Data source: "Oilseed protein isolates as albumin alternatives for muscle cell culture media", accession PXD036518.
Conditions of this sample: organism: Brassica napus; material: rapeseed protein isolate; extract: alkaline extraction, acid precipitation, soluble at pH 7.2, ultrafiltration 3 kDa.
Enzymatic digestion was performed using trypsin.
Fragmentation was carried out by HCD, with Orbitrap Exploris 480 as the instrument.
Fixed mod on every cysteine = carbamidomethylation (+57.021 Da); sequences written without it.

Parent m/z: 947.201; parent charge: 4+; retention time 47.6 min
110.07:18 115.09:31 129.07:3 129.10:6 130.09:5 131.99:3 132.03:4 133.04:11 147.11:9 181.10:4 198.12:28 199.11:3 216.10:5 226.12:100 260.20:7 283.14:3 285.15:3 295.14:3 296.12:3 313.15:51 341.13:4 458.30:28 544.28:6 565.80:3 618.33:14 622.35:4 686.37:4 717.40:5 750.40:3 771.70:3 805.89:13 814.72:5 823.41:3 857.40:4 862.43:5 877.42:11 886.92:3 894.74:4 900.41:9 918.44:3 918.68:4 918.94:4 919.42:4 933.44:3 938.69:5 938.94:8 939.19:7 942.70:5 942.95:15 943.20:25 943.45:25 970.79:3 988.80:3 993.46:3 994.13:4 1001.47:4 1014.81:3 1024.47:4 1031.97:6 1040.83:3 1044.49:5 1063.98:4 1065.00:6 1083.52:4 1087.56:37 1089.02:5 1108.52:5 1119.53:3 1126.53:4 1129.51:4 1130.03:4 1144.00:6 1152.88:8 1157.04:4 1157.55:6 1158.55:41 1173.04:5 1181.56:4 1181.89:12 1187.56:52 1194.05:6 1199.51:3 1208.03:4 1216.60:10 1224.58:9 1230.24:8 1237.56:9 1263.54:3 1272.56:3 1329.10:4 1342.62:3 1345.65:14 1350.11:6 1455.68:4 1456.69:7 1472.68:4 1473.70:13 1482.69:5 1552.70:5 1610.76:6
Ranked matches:
- PQSPQQ[Deamidated]RPPLLQQCCNELHQEEPLCVCPTLK	50%
- PQSPQ[Deamidated]QRPPLLQQCCNELHQEEPLCVCPTLK	45%
Measured neutral mass: 3784.775 Da
Ion assignments for the leading candidate: 110.07 [imm. H], 129.10 [y(1)-H2O], 130.09 [y(1)-NH3], 133.04 [imm. C(cam)], 147.11 [y(1)], 181.10 [PT-H2O internal], 198.12 [a(2)], 199.11 [PT internal], 216.10 [QS internal], 226.12 [b(2)], 260.20 [y(2)], 285.15 [a(3)], 295.14 [b(3)-H2O], 296.12 [b(3)-NH3], 313.15 [b(3)], 458.30 [y(4)], 544.28 [y(9)++], 565.80 [b(10)++], 618.33 [y(5)], 622.35 [b(11)++], 686.37 [b(12)++], 717.40 [y(6)], 750.40 [b(13)++], 771.70 [b(19)+++], 805.89 [y(13)++], 823.41 [b(7)], 857.40 [b(21)+++], 862.43 [y(14)++], 877.42 [y(7)], 900.41 [b(22)+++], 918.44 [y(15)-NH3++], 918.94 [y(15)-NH3++ M+1], 942.70 [precursor-H2O++++], 942.95 [precursor-NH3++++], 943.20 [precursor-NH3++++ M+1], 943.45 [precursor-NH3++++ M+2], 1031.97 [b(17)++], 1063.98 [y(17)++], 1083.52 [y(26)+++], 1087.56 [y(9)], 1144.00 [y(18)++], 1157.04 [b(19)++], 1157.55 [b(19)++ M+1], 1158.55 [y(28)+++], 1187.56 [y(29)+++], 1199.51 [y(19)-NH3++], 1208.03 [y(19)++], 1216.60 [y(10)], 1230.24 [y(30)+++], 1263.54 [y(20)-NH3++], 1345.65 [y(11)], 1350.11 [b(22)++], 1455.68 [y(12)-H2O], 1456.69 [y(12)-NH3], 1473.70 [y(12)], 1610.76 [y(13)]